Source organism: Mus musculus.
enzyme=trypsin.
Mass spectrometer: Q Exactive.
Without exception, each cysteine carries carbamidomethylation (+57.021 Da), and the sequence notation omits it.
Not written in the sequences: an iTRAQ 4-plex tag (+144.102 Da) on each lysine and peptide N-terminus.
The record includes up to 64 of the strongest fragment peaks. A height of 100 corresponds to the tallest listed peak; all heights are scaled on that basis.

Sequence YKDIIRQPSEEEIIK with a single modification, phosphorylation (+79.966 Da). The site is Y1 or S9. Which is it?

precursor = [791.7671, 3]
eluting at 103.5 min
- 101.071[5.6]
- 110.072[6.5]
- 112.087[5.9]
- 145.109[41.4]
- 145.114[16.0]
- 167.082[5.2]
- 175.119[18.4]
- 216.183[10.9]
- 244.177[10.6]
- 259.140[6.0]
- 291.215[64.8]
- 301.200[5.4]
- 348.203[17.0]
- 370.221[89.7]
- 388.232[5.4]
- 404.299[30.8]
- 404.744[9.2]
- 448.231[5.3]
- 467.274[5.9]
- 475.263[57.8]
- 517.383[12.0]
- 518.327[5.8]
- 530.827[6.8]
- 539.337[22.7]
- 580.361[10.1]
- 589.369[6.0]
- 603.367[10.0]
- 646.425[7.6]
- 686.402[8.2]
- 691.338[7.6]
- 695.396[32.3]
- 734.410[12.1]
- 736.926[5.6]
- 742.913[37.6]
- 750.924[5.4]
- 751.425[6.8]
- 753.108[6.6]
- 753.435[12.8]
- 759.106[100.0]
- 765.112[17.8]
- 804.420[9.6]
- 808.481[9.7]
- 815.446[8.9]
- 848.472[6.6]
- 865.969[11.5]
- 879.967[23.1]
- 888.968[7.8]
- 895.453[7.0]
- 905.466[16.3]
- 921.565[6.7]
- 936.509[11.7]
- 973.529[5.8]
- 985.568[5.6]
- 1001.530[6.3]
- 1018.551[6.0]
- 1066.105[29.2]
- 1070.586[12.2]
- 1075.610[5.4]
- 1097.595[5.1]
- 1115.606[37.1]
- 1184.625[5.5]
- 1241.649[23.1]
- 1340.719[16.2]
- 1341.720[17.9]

Ion evidence (b3++ at 348.203, b6++ at 539.337 and b3 at 695.396) fits S9, not Y1. With the modification at S9, the peptide reads YKDIIRQPS[+79.9663]EEEIIK.

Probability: 99%
Matched peaks: 759.106: precursor-H3PO4+++, 291.215: y1, 145.109: cleaved tag, 695.396: b3, 404.299: y2, 879.967: b12-H3PO4++, 539.337: b6++, 348.203: b3++, 1070.586: y8-H3PO4, 517.383: y3, 936.509: b13-H3PO4++, 603.367: b7++, 808.481: b4, 404.744: b4++, 815.446: b11-H3PO4++, 686.402: b9-H3PO4++, 646.425: y4, 751.425: b10-H3PO4++ M+1, 530.827: b6-NH3++, 921.565: b5, 848.472: y13-H3PO4++, 112.087: imm. R-NH3, 973.529: y7-H3PO4, 101.071: imm. Q, 388.232: internal KD, 750.924: b10-H3PO4++